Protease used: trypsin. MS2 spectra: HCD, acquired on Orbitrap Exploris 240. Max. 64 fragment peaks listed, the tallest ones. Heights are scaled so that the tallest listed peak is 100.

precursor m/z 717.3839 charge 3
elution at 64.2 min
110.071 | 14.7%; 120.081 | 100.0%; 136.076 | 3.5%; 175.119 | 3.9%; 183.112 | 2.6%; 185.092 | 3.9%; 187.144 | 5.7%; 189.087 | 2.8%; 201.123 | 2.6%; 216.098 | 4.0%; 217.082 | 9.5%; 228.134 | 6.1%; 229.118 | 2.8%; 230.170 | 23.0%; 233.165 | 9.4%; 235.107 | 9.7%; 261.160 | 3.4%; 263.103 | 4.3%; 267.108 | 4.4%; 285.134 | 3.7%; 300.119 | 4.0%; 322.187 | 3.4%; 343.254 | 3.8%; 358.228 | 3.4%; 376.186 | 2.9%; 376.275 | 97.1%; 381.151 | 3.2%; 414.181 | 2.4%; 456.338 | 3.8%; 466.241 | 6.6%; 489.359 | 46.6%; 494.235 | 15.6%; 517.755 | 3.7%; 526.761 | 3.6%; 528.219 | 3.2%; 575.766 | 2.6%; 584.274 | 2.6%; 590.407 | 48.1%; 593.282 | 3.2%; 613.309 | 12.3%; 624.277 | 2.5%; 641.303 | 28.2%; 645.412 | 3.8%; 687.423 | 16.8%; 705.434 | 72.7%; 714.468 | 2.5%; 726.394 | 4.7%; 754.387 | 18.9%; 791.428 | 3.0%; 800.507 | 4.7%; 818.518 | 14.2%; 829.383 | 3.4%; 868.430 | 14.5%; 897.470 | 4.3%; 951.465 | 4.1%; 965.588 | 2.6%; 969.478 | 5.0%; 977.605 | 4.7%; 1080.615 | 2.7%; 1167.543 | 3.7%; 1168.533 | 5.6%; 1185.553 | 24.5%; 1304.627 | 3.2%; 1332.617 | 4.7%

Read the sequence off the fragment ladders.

For precursor m/z 717.3839 and charge 3+: neutral mass 2149.130 Da.

The y ions, taken from the C-terminus, build up from water plus a proton (19.018):
y1 376.275: +357.257 = K(+229.16)
y2 489.359: +113.084 = L/I
y3 590.407: +101.048 = T
y4 705.434: +115.027 = D
y5 818.518: +113.084 = L/I
y6 965.588: +147.070 = F
y7 1080.615: +115.027 = D
From: last y ion; to: whole peptide (MH+); difference: 1069.52 = an unresolved gap

b ladder as read from the N-terminus, with a proton (1.007) as the base:
b2 228.134: +227.127 = a gap, perhaps A + R, or L/I + N, or Q + V
b4 494.235: +266.101 = a gap, perhaps E + H
b5 641.303: +147.068 = F
b6 754.387: +113.084 = L/I
b7 868.430: +114.043 = N
b8 969.478: +101.048 = T
b10 1185.553: +216.075 = a gap, perhaps D + T, or E + S
b11 1332.617: +147.064 = F

The complement of y 1080.615 lies 101.05 from b 969.478: T

What the steps support is <227.127><266.101>FLNTTDFLDTLK[TMT6plex]; they leave the rest open. Mass does not tell L from I, so L stands for either.

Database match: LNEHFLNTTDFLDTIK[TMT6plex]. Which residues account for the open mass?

Gap 227.127 -> LN (227.127)
Gap 266.101 -> EH (266.102)
Calculated mass 2149.126 Da; observed 2149.130 Da.

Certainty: high, 99%
Ion assignments:
110.07  H immonium
120.08  F immonium
189.09  int TD-28
201.12  int LD-28
216.10  int NT
217.08  int TD
228.13  b2
229.12  int LD
230.17  intact tag
233.17  int FL-28
235.11  int DF-28
261.16  int FL
263.10  int DF
267.11  int EH
285.13  int HF
376.19  int DFL
376.28  y1
381.15  int NEH
466.24  a4
489.36  y2
494.24  b4
526.76  b9-18^2
528.22  int NEHF
584.27  b10-18^2
590.41  y3
593.28  b10^2
613.31  a5
624.28  b5-17
641.30  b5
687.42  y4-18
705.43  y4
726.39  a6
754.39  b6
800.51  y5-18
818.52  y5
868.43  b7
951.47  b8-18
965.59  y6
969.48  b8
1080.62  y7
1167.54  b10-18
1168.53  b10-17
1185.55  b10
1304.63  a11
1332.62  b11